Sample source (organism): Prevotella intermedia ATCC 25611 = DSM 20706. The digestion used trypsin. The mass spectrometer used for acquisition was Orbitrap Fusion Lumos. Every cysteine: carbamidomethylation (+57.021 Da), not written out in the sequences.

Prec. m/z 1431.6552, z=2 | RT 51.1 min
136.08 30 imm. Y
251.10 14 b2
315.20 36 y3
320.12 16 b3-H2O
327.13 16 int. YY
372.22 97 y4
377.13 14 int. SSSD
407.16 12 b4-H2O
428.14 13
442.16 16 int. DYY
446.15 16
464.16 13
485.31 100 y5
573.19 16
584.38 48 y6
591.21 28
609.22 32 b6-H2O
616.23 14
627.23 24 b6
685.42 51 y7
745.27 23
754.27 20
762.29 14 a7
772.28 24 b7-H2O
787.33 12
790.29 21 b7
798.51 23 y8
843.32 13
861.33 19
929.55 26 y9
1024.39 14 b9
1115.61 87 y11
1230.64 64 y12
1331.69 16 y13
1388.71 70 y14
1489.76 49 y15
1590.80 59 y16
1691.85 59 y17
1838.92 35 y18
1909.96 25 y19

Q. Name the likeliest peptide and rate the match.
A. YSSSSDYYAFTTTGTN(+0.98)GEMLTVLGPAK
Confidence: 0.99

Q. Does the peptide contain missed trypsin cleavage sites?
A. The peptide contains none.

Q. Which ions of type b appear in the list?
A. b2, b6, b7 and b9.

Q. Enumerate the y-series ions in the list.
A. y3, y4, y5, y6, y7, y8, y9, y11, y12, y13, y14, y15, y16, y17, y18 and y19.